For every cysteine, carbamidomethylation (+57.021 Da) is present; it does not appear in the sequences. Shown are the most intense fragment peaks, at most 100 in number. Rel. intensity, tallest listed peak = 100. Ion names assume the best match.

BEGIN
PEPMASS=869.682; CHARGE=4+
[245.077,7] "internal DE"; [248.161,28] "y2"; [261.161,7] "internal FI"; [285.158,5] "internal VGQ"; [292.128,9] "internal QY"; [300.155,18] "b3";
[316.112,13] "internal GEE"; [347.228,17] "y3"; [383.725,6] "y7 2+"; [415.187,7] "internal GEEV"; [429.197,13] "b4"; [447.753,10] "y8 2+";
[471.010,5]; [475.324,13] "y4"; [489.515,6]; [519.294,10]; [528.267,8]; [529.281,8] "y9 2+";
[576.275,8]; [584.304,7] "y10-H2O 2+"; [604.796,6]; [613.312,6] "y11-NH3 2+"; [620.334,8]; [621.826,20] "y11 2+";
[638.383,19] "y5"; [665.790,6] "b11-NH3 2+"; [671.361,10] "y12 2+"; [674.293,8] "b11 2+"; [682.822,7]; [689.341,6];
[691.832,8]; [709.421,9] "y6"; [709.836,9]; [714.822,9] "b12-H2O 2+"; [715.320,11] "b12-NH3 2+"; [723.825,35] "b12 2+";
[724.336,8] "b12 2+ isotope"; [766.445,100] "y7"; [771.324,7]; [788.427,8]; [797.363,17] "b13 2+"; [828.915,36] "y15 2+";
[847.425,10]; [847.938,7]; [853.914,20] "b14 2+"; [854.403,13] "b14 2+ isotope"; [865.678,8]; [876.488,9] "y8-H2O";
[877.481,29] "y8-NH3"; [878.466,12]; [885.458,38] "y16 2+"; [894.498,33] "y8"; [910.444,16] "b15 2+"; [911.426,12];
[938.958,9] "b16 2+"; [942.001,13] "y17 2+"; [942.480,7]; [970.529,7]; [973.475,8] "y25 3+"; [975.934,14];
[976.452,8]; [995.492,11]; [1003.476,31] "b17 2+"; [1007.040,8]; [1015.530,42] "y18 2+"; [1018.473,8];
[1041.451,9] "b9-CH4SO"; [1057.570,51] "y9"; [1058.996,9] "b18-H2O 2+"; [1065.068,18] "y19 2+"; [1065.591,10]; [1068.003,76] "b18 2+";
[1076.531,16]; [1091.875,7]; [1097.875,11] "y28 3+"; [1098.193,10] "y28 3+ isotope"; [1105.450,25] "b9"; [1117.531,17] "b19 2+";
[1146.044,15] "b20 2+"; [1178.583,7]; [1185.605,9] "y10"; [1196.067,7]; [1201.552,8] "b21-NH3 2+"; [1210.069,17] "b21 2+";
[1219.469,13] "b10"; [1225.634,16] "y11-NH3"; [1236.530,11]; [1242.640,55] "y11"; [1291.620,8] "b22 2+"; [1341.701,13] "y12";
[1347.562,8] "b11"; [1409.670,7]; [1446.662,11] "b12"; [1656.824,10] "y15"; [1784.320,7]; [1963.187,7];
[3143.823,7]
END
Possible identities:
1. ALDEEM[Oxidation]ERDNKVFILGEEVGQYQGAYKVTK | 99%
PTMs: oxidation on M6
Elemental formula: C152H239N39O52S
Intensity explained: 79%
Bonds covered: 24 of 29
Precursor neutral mass: 3474.699 Da
Order not shown by the fragments: A1-L2, M6-D9, T29-K30

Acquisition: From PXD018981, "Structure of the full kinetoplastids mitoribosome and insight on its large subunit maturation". Organisms in this study: Leishmania tarentolae and Trypanosoma cruzi cruzi. The peptides were measured on Q Exactive.